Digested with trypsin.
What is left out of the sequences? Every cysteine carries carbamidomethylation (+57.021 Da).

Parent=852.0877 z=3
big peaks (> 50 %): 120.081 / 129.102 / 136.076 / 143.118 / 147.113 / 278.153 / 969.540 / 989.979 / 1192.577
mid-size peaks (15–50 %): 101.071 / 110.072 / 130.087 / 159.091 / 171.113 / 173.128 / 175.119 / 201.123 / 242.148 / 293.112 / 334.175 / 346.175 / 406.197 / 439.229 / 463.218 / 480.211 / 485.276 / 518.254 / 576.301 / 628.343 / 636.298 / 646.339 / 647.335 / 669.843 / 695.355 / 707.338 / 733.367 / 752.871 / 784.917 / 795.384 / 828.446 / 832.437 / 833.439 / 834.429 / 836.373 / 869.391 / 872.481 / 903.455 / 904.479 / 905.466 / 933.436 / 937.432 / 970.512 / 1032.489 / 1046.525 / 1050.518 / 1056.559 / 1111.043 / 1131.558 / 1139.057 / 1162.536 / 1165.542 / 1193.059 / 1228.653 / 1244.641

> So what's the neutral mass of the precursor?
By the relation M = (m/z − 1.00728) × 3, M is 2553.241 Da.

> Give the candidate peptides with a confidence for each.
  AVYELLKDRWDDLTEAGVSDMK - 99%

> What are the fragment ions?
y1-H2O: 129.102
y1-NH3: 130.087
imm(Y): 136.076
a2: 143.118
y1: 147.113
imm(W): 159.091
b2: 171.113
y2: 278.153
int YE: 293.112
b3: 334.175
int YEL: 406.197
b4: 463.218
y4: 480.211
b5: 576.301
y6: 636.298
b11++: 695.355
y7: 707.338
b12++: 752.871
y20+++: 795.384
y8: 836.373
y15++: 869.391
y16++: 933.436
y9: 937.432
y17++: 989.979
y10-H2O: 1032.489
y18++: 1046.525
y10: 1050.518
y19++: 1111.043
b20++: 1139.057
y11: 1165.542
y20++: 1192.577